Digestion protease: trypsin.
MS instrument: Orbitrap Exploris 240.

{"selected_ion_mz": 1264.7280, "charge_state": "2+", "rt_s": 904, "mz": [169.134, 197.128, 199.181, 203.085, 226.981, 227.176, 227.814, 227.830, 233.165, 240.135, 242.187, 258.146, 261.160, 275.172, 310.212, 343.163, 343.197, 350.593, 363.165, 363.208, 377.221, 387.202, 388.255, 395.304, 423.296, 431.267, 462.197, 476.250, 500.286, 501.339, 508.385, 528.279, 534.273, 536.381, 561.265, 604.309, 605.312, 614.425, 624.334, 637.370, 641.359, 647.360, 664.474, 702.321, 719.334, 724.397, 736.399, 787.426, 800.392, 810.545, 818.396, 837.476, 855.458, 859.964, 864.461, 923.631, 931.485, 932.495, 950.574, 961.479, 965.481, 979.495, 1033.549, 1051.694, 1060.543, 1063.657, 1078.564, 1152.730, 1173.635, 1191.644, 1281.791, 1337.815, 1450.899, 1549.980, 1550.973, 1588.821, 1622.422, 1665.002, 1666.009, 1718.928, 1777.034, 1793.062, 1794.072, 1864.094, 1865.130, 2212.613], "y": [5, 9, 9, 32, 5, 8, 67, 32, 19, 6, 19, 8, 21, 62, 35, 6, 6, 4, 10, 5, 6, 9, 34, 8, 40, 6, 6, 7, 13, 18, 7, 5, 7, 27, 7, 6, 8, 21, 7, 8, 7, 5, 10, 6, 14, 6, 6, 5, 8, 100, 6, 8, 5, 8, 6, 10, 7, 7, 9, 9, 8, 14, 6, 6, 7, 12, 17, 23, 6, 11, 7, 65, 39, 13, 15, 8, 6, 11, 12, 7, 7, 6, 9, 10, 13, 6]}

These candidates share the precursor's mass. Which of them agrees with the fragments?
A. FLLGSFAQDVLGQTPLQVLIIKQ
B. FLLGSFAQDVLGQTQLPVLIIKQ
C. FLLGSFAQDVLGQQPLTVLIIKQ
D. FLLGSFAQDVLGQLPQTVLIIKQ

Best fit: B

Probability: 0.99
Fragment assignments:
810.545,y7
1337.815,y12
275.172,y2
423.296,LPVL internal
1450.899,y13
310.212,LPV internal
388.255,y3
536.381,PVLII internal
1152.730,y10
261.160,b2
614.425,y5
233.165,a2
242.187,IK internal
501.339,y4
1078.564,b10
1550.973,y14 M+1
979.495,b9
1549.980,y14
500.286,b5-H2O
1666.009,y15 M+1
1191.644,b11
1665.002,y15
1864.094,y17
664.474,PVLIIK internal
923.631,y8
363.165,GSFA internal
197.128,PV internal
199.181,LL-CO internal
961.479,b9-H2O
1794.072,y16 M+1
227.176,LL internal
258.146,y2-NH3
1588.821,b15-NH3
1060.543,b10-H2O
1718.928,b16
462.197,FAQD internal
1793.062,y16
1051.694,y9
1173.635,b11-H2O
343.163,QDV internal
431.267,b4
736.399,b7
343.197,TQL internal
864.461,b8
169.134,PV-CO internal
647.360,b6-H2O